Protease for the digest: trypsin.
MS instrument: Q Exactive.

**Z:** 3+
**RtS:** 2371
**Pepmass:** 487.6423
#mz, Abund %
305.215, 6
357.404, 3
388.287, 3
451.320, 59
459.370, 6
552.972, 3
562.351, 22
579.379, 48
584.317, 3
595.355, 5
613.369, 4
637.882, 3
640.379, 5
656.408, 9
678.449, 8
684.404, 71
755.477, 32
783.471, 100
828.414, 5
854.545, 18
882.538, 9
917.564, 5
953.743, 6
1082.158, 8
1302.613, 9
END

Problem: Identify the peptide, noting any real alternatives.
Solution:
#1 IRELTAVVQK(+304.21) [0.99]

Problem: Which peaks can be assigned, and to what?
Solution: 305.215 (cleaved tag), 451.320 (y1), 562.351 (y2-NH3), 579.379 (y2), 595.355 (b5-H2O), 613.369 (b5), 656.408 (a6), 678.449 (y3), 684.404 (b6), 755.477 (a7), 783.471 (b7), 854.545 (a8), 882.538 (b8)

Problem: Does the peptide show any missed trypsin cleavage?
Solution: 1; cleavage was missed after R2.

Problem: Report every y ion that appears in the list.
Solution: y1, y2 and y3.

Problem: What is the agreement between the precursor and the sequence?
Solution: Calculated m/z: 487.6422; error: +0.3 ppm.

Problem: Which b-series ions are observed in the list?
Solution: b5, b6, b7 and b8.